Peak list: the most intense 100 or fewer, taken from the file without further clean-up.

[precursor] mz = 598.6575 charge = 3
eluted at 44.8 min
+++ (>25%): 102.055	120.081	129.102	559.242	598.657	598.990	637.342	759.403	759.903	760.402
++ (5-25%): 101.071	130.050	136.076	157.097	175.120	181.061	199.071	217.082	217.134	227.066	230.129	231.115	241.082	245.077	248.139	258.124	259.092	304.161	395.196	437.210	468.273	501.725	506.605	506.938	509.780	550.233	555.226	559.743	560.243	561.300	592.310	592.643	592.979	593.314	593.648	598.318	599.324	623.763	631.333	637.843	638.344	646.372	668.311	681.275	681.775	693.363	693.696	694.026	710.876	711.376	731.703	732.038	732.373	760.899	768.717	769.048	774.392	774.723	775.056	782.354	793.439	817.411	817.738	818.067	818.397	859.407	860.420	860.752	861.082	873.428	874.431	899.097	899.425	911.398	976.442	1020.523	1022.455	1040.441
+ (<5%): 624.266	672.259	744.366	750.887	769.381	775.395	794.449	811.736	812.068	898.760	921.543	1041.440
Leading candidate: RFQTLFKNQYGHVR, very high, 99%
Mods: none
Chemical formula: C82H124N26O20
Precursor error: +1.2 ppm
Explained intensity: 32%
Bond coverage: 7 of 13
Marked peaks:
y1 175.120
y4 468.273
y5 631.333
y6 759.403
y7 873.428
b5 646.372
b6 793.439
b7 921.543
b8-NH3^2 509.780
prec-H2O^3 592.643
prec-NH3^3 592.979
prec^3 598.657
Q immonium 101.071
F immonium 120.081
Y immonium 136.076
prec-NH3^3 13C 593.314
prec-NH3^3 13C2 593.648
prec^3 13C 598.990
prec^3 13C2 599.324
y6 13C 760.402
b6 13C 794.449
y7 13C 874.431

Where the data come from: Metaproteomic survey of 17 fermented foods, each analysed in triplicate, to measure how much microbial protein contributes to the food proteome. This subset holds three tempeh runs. Sample conditions: material: tempeh; extract: SDS lysate, S-Trap tryptic peptides. Digestion enzyme: trypsin. Spectra were acquired by HCD fragmentation; the instrument was Orbitrap Exploris 480.